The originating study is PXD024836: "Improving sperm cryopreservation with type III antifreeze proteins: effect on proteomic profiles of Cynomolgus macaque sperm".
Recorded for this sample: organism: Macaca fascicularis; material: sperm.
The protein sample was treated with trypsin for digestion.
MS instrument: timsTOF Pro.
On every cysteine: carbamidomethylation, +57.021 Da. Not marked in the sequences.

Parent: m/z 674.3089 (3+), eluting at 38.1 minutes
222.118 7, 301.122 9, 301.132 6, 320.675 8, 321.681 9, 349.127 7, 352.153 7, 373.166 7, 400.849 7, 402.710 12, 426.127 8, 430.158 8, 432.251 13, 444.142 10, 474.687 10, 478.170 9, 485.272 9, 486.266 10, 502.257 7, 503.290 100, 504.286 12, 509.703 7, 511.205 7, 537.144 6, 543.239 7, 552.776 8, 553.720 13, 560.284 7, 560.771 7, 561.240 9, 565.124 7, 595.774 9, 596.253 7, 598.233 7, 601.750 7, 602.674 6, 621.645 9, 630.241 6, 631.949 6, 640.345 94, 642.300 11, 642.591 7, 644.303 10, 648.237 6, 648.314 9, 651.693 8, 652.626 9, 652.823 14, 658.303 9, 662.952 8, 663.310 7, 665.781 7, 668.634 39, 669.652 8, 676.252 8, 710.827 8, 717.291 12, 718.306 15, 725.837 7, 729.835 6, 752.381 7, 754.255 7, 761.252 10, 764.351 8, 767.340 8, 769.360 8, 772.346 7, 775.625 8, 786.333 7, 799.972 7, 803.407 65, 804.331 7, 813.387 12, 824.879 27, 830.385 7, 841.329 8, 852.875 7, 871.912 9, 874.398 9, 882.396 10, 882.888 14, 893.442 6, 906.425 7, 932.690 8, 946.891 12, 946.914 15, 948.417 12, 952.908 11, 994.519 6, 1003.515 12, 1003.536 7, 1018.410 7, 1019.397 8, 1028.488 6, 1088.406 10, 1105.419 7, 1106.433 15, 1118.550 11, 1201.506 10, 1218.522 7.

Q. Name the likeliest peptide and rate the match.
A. KEDSEQWDSIYHALGSR
Conf.: near certain, 99%
Could also be: none in contention

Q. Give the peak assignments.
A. 432.25 [y4+], 503.29 [y5+], 640.35 [y6+], 320.68 [y6++], 803.41 [y7+], 1003.54 [y9+], 502.26 [y9++], 1118.55 [y10+], 652.82 [y11++], 824.88 [y14++], 882.40 [y15++], 946.91 [y16++], 373.17 [b3+], 717.29 [b6+], 1018.41 [b8+], 509.70 [b8++], 1105.42 [b9+], 1218.52 [b10+], 485.27 [y5-H2O+], 486.27 [y5-NH3+], 644.30 [y11-NH3++], 772.35 [y13-H2O++], 1088.41 [b9-NH3+], 1201.51 [b10-NH3+], 786.33 [b13-H2O++], 668.63 [precursor-NH3+++]

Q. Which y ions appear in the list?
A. y4, y5, y6, y7, y9, y10, y11, y14, y15 and y16.